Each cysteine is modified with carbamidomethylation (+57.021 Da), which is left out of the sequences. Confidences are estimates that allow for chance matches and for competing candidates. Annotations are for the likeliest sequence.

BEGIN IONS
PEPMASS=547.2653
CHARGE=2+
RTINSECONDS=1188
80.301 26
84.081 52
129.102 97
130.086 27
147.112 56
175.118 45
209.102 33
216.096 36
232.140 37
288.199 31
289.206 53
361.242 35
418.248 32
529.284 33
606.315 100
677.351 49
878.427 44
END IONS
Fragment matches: {"175.12": "y1", "216.10": "b2", "232.14": "y2", "606.32": "y6", "677.35": "y7", "878.43": "y9"}
Leading candidate: TNSNASTVSGR, 0.99
PTMs: none
Formula: C41H72N16O19
Cleavages seen: 5 of 10
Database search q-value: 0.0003

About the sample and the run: The study's record names Macaca mulatta and Rattus norvegicus. The enzyme used for digestion was trypsin. Acquisition instrument: Q Exactive.